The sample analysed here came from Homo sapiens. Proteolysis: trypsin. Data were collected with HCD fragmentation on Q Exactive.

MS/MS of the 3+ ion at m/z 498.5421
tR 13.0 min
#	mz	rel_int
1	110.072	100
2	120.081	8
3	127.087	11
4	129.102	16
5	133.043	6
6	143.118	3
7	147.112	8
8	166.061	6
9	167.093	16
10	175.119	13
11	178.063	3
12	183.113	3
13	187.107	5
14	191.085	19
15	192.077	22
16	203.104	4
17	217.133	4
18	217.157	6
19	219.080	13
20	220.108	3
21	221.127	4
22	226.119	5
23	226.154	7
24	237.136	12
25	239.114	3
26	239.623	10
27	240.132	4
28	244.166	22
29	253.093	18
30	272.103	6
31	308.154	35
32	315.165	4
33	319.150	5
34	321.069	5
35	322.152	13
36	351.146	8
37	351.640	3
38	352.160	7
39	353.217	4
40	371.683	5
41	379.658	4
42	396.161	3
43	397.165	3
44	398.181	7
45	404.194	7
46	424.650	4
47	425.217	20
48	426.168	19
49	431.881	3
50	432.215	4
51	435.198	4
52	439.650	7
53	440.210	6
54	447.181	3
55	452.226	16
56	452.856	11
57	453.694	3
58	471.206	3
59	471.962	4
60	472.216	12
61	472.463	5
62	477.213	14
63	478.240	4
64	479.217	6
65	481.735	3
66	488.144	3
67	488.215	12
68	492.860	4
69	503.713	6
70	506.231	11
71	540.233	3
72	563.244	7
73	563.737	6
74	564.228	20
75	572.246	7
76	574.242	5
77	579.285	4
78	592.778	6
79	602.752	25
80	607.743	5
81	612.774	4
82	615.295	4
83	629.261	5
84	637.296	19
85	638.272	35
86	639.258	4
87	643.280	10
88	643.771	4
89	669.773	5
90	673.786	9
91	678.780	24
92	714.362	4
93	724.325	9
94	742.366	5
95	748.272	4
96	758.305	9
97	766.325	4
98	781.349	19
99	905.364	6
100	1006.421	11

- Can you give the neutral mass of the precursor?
  M = (m/z − 1.00728) × 3 = 1492.604 Da.

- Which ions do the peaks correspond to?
  175.12	y1 +R
425.22	y3 +SY
540.23	y4 +D
637.30	y5 +P
319.15	y5²⁺
724.33	y6 +S
781.35	y7 +G
488.22	y8²⁺ +H[+57.0215]
574.24	y10²⁺ +GD
602.75	y11²⁺ +G
638.27	y12²⁺ +A
673.79	y13²⁺ +A
219.08	b2 +M[+15.9949]A
479.22	y8-H2O²⁺
629.26	y12-H2O²⁺
226.12	b3-CH4SO
272.10	b3-H2O
191.09	a2
492.86	p-NH3³⁺
110.07	H immonium

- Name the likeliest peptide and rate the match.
  M[+15.9949]AAGGDH[+57.0215]GSPDSYR, probability 85%; or another sequence or form, probability 15%